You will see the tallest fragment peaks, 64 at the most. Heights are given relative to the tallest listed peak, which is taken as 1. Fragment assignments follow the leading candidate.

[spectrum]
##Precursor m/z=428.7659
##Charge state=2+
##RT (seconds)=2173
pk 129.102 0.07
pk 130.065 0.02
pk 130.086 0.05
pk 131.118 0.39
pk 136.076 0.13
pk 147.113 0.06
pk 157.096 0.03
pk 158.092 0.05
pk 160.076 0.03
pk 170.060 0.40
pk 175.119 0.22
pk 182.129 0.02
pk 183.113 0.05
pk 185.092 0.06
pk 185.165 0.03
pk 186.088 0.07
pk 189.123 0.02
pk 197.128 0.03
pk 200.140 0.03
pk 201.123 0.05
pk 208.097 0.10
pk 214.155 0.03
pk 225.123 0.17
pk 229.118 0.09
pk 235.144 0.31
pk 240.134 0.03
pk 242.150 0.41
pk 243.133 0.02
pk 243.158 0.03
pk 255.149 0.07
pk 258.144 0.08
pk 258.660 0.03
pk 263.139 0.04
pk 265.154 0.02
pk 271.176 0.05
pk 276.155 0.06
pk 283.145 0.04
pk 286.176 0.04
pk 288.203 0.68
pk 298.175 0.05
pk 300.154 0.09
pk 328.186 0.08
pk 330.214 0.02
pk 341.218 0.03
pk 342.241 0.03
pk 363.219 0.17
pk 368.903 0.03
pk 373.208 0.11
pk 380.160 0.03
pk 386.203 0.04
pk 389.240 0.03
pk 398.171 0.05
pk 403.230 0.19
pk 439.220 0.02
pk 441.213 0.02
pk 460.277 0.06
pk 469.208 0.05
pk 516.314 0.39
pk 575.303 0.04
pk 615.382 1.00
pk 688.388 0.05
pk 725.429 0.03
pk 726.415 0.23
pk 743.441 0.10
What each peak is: 175.119 [y_1 +R], 288.203 [y_2 +I], 403.230 [y_3 +D], 516.314 [y_4 +I], 258.660 [y_4^2], 615.382 [y_5 +V], 743.441 [y_6 +Q], 242.150 [b_2 +LQ], 341.218 [b_3 +V], 158.092 [y_1-17], 271.176 [y_2-17], 386.203 [y_3-17], 725.429 [y_6-18], 726.415 [y_6-17], 363.219 [y_6-18^2], 225.123 [b_2-17], 214.155 [a_2], 201.123 [ID-28 internal], 229.118 [ID internal], 328.186 [VID internal]
Putative peptide: LQVIDIR - 99%
Chemical formula: C38H69N11O11
Mass error: -0.6 ppm
Explained intensity: 57%
Backbone bonds with an ion: 6 of 6

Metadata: The technique used to fragment the peptides was HCD. The peptides are synthetic standards.